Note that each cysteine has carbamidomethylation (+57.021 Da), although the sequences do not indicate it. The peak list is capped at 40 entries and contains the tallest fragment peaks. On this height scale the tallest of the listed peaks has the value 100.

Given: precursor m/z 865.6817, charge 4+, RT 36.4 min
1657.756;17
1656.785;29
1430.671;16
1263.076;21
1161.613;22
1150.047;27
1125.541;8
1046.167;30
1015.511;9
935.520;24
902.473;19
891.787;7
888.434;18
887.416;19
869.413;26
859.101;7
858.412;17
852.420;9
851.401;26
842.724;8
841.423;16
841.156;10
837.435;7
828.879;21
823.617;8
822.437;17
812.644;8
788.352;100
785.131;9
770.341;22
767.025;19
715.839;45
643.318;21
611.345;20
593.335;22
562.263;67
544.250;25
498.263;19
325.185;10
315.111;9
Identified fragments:
m/z 562.263: y5
m/z 788.352: y7
m/z 887.416: y8
m/z 1015.511: y9
m/z 1430.671: y13
m/z 715.839: y13^2
m/z 1656.785: y15
m/z 828.879: y15^2
m/z 1150.047: y21^2
m/z 767.025: y21^3
m/z 1263.076: y23^2
m/z 325.185: b3
m/z 822.437: b8
m/z 935.520: b9
m/z 1161.613: b11
m/z 902.473: b17^2
m/z 858.412: b24^3
m/z 544.250: y5-H2O
m/z 770.341: y7-H2O
m/z 869.413: y8-H2O
m/z 315.111: int(PGC)
m/z 498.263: int(PGNTK)
m/z 611.345: int(PGNTKI)
m/z 643.318: int(PGCTKV)
What it could be:
- VPQPGNTKIPEPGCTKVPEPGCTKVPEPGCTK, 90%
Elemental formula: C148H243N41O48S3 | Calculated monoisotopic mass: 3458.6996 Da | Bond coverage: 10 of 31 | Protein match: Small proline-rich protein 3 (SPRR3, Q9UBC9) | Measured neutral mass: 3458.698 Da

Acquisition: The sample is from Homo sapiens. Conditions of this sample: material: urine; method: MStern blot, Q Exactive, 75 min gradient, DDA. The proteins were cleaved with trypsin. The method of fragmentation was HCD.